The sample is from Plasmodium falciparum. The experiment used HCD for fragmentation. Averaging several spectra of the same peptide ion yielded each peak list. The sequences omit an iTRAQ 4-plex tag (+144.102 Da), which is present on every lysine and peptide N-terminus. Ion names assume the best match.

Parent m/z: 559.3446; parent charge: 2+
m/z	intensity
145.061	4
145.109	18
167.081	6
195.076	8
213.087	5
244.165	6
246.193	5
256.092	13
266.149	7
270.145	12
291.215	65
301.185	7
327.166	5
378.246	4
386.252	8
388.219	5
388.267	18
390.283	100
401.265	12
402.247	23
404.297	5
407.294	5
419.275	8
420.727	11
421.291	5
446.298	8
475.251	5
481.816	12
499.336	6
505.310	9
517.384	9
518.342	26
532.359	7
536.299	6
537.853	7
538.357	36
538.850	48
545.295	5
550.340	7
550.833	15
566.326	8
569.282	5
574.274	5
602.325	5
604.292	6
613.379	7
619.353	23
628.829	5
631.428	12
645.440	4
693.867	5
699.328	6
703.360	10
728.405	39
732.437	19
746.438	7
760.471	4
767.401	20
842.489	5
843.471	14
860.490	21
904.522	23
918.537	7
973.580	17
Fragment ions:
ion	m/z
cleaved tag	145.109
y1	291.215
b2	386.252
y2	390.283
b3	499.336
y3	505.310
prec-H2O^2+	550.340
prec-NH3^2+	550.833
y4-NH3	602.325
b4	613.379
y4	619.353
b5	728.405
y5	732.437
y6-H2O	842.489
y6-NH3	843.471
y6	860.490
Candidate sequences:
- IQLNDVK, firm, 99%
Explained intensity: 43%; Bonds covered: 6 of 6; Order not fixed by the main ion series: none